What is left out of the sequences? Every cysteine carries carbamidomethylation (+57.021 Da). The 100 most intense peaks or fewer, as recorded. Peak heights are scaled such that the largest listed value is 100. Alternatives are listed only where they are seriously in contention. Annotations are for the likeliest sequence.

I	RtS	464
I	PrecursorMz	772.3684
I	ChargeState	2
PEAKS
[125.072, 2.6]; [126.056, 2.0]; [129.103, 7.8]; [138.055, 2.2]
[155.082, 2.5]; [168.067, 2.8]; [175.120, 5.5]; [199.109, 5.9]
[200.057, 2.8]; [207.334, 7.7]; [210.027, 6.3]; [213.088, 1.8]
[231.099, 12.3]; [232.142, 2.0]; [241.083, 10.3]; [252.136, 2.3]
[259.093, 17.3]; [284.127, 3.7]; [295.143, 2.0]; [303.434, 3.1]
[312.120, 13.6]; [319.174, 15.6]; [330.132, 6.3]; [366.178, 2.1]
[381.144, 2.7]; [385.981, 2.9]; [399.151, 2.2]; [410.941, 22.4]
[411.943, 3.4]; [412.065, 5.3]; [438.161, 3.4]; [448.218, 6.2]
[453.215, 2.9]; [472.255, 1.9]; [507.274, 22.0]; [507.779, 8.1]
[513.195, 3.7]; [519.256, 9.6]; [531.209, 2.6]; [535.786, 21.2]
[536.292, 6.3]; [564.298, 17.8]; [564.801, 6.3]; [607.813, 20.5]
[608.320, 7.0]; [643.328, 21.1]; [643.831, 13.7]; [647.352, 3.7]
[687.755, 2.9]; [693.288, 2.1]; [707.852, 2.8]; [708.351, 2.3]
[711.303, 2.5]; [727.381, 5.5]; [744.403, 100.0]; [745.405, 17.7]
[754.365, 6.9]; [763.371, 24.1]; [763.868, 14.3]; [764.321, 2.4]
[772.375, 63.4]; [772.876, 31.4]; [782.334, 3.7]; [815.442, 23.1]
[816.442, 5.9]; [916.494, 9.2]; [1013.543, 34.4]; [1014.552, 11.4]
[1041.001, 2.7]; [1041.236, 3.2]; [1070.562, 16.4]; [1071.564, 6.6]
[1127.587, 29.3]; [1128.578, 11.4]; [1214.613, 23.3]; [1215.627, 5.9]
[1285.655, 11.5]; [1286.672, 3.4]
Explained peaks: y1 +R (175.12); y2 +G (232.14); y3 +S (319.17); y4 +E (448.22); y5 +A (519.26); y6 +K (647.35); y7 +P (744.40); y8 +A (815.44); y9 +T (916.49); y10 +P (1013.54); y10²⁺ (507.27); y11 +G (1070.56); y11²⁺ (535.79); y12 +G (1127.59); y12²⁺ (564.30); y13 +S (1214.61); y13²⁺ (607.81); y14 +A (1285.66); y14²⁺ (643.33); y15²⁺ +E (707.85); b2 +EE (259.09); b3 +A (330.13); b6 +SGG (531.21); y7-NH3 (727.38); b2-H2O (241.08); b3-H2O (312.12); b4-H2O (399.15); b6-H2O (513.20); b8-H2O (711.30); b9-H2O (782.33); a2 (231.10); parent-H2O²⁺ (763.37); parent²⁺ (772.38); int. GP (155.08); int. PT (199.11); y10²⁺+i (507.78); y11²⁺+i (536.29); y12²⁺+i (564.80); y13²⁺+i (608.32); y14²⁺+i (643.83); y15²⁺+i (708.35); y7+i (745.41); parent-H2O²⁺+i (763.87); parent²⁺+i (772.88); y8+i (816.44); y10+i (1014.55); y11+i (1071.56); y13+i (1215.63)
Putative IDs:
#1 EEASGGPTAPKAESGR: very strong
Mods: none
Formula: C62H102N20O26
Monoisotopic mass: 1542.7274 Da
Share of listed intensity explained: 85%
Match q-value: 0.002
Protein: Vasodilator-stimulated phosphoprotein (VASP, P50552)
Peptide ends: one end was not made by the enzyme
Order not fixed by the main ion series: none

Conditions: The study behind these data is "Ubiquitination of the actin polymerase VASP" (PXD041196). The origin of the sample is Homo sapiens. Sample conditions: strain: HEK293; material: immunoprecipitated Myc-VASP gel band; genotype: overexpression of Myc-tagged human VASP; treatment: MG-132; dose: 10 µM; time: 1 h; extract: Myc immunoprecipitation. Digestion enzyme: trypsin. Instrument: Q Exactive HF (fragmentation by HCD).